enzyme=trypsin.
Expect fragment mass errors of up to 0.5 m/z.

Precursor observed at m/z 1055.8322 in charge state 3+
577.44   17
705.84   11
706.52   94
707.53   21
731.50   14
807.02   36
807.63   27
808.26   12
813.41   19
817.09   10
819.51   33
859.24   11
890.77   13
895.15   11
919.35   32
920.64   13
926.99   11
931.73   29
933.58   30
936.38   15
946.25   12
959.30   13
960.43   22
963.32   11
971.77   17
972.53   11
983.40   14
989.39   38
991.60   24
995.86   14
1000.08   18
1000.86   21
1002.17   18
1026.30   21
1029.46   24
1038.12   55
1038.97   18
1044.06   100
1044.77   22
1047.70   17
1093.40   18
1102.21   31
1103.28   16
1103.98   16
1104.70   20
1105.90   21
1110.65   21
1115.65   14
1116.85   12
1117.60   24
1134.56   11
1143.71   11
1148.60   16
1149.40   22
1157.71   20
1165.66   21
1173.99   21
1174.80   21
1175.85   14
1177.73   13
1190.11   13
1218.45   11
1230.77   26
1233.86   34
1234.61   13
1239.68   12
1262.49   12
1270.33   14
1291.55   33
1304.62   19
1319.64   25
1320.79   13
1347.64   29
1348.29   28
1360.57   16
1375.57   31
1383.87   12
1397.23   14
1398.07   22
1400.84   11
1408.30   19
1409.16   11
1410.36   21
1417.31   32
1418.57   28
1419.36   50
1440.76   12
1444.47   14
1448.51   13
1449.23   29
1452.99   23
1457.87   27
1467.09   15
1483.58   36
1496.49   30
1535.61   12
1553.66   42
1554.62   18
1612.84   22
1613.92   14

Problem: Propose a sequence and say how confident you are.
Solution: RNQEWVFSSDQAGDQIEEINNQMLASR 0.99

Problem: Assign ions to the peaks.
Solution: 577.44 = y5; 813.41 = b6; 819.51 = y7; 895.15 = y16^2; 931.73 = b16^2; 933.58 = y8; 959.30 = y17^2; 960.43 = b7; 1047.70 = b8; 1134.56 = b9; 1304.62 = y11; 1319.64 = y23^2; 1360.57 = b23^2 or b11-17; 1417.31 = b24^2; 1452.99 = b25^2; 1496.49 = b26^2

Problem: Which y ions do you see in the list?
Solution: y5, y7, y8, y11, y16, y17 and y23.

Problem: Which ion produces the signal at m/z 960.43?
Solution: mz=960.43; ion=b7; description=the first 7 residues (RNQEWVF), charge 1+

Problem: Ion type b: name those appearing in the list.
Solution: b6, b7, b8, b9, b16, b24, b25 and b26.